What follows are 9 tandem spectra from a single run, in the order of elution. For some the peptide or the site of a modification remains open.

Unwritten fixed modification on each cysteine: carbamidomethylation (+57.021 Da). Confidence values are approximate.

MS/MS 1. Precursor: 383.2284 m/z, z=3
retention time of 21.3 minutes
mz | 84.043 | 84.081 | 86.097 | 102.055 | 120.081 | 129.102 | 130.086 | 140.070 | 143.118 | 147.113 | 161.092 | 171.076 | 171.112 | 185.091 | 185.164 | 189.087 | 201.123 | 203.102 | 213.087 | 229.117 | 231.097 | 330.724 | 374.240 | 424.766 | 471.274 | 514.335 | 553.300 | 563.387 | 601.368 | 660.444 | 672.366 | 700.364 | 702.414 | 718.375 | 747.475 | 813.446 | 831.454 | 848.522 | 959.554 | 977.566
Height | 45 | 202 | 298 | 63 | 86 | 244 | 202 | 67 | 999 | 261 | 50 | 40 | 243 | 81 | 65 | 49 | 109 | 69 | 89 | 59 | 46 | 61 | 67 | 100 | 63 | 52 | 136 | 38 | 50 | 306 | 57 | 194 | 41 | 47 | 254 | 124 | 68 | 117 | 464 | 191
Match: not identified
Observed mass: 1146.663 Da

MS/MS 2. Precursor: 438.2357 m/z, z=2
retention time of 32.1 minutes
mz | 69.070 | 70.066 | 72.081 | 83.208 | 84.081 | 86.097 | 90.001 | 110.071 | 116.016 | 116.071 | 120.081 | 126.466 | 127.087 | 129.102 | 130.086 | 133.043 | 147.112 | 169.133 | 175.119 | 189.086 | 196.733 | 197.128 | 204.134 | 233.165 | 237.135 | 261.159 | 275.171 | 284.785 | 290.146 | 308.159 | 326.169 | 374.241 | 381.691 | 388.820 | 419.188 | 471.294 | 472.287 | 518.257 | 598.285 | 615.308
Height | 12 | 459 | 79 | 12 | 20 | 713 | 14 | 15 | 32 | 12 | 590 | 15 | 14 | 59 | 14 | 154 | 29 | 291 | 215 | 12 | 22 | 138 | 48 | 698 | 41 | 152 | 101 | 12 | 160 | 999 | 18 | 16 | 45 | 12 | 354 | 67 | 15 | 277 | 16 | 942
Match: LFPVEDR (prob. 95%)
Precursor mass error: +2.3 ppm | Intensity explained: 89% | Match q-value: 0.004 | Observed mass: 874.457 Da
Ion assignments: y1 175.119; y2 290.146; y3 419.188; y4 518.257; y5 615.308; y5^2 308.159; y6^2 381.691; b2 261.159; y5-17 598.285; a2 233.165; internal-PV-28 169.133; internal-PV 197.128; internal-PVE 326.169; immonium P 70.066; immonium V 72.081; immonium L/I 86.097; immonium F 120.081

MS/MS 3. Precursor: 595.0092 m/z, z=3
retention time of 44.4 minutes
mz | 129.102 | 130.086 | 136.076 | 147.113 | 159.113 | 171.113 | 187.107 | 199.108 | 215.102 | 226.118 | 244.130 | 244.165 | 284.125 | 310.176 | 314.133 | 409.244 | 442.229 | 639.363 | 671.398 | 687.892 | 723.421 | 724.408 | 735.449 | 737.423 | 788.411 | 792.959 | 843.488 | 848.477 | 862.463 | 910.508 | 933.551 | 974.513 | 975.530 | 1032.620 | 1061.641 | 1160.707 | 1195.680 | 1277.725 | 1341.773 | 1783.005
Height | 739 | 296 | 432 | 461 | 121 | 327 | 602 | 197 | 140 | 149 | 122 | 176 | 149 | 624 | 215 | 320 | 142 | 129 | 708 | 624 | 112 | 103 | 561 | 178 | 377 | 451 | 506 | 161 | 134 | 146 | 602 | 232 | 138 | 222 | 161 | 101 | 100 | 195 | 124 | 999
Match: PTDKPLRLPLQDVYK (prob. 90%)
Precursor mass error: +1.0 ppm | Intensity explained: 71% | Observed mass: 1782.006 Da
Ion assignments: y1 147.113; y2 310.176; y3 409.244; y7 862.463; y11^2 671.398; y12^2 735.449; y13^2 792.959; y14^2 843.488; b2 199.108; b3 314.133; b4 442.229; b12^2 687.892; b13^2 737.423; y1-18 129.102; y1-17 130.086; a2 171.113; precursor 1783.005; internal-DV-28 187.107; internal-DV 215.102; internal-DK 244.130; immonium Y 136.076

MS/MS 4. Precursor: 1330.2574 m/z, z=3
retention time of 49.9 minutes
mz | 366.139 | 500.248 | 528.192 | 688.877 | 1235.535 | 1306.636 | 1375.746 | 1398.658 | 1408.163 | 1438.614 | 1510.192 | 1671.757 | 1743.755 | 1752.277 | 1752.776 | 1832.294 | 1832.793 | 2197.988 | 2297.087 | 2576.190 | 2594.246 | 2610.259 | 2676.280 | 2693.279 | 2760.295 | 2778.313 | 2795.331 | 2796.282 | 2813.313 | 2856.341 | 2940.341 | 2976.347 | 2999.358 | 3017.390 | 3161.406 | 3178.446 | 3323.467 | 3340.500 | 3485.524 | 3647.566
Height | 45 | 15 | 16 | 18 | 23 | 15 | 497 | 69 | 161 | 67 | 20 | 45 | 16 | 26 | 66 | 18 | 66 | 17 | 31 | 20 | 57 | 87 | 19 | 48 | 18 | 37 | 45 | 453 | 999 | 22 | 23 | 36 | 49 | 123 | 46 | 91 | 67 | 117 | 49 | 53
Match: no confident match
Observed mass: 3987.750 Da

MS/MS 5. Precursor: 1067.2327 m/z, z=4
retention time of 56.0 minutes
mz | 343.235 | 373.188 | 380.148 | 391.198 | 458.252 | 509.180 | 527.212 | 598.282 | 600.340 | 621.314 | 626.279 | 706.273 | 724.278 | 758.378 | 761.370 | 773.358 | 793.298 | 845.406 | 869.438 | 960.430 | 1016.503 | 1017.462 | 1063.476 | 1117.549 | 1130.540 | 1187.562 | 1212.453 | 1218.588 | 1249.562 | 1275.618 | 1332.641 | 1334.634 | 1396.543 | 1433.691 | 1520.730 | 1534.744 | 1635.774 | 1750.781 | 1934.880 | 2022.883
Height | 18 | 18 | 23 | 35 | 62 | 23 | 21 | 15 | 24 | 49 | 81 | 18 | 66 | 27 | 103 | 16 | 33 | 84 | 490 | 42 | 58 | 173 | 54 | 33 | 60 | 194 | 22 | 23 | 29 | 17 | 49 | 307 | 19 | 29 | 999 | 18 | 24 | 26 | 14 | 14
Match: no reliable match
Observed mass: 4264.902 Da

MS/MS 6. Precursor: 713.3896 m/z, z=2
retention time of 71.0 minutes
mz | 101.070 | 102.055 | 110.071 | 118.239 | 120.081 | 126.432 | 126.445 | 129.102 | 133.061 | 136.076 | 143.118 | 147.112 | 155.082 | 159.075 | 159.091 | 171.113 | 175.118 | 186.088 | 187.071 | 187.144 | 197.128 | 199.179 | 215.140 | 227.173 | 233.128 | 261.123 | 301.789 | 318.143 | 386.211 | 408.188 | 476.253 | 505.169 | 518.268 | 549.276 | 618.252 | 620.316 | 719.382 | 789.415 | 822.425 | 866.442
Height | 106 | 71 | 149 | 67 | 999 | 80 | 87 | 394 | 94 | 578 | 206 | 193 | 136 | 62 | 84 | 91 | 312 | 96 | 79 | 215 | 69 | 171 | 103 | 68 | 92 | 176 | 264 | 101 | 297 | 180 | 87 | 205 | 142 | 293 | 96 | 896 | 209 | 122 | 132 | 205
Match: no reliable match
Observed mass: 1424.765 Da

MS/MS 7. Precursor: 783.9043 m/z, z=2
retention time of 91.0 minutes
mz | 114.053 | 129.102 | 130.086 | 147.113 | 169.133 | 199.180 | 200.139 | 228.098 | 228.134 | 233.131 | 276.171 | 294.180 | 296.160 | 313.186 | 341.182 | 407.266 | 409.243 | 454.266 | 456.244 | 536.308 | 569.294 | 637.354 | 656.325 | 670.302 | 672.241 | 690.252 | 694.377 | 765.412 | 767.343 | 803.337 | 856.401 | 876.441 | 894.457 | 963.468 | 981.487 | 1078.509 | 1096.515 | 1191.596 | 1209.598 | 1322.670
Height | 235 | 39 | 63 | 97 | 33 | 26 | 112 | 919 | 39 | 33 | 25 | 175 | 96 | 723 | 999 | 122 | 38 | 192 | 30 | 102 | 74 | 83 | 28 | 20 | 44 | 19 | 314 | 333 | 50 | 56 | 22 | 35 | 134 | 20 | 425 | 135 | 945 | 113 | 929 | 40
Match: not identified
Observed mass: 1565.794 Da

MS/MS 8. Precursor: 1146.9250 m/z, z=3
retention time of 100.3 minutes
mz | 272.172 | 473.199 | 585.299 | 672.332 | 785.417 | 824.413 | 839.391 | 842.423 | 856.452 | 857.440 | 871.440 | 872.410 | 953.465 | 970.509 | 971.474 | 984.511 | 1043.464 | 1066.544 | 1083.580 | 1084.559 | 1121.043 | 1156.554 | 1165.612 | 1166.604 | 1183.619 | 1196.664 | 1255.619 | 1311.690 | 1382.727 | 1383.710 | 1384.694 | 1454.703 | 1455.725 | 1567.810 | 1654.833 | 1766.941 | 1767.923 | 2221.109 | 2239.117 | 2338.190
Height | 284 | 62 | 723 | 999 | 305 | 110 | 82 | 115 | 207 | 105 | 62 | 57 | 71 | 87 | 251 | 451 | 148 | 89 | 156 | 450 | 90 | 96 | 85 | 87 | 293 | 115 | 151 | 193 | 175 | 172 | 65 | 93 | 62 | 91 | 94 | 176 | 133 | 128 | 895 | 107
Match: no reliable match
Observed mass: 3437.753 Da

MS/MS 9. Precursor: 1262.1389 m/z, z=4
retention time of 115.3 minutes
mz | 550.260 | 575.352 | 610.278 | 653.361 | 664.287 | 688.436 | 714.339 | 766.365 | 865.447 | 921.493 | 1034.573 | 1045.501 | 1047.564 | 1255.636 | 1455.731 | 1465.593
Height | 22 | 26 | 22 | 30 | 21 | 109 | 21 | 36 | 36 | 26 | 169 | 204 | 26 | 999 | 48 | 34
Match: unassigned
Observed mass: 5044.526 Da

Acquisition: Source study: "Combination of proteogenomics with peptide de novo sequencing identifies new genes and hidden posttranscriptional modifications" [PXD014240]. The sample originates from Sordaria macrospora. Recorded for this sample: strain: R19027 (wild type); genotype: wild type; genome: PRJNA391581; material: mycelium; time: 7 days; medium: BMM liquid medium; method: trypsin digestion, pH 8. For digestion, trypsin was used.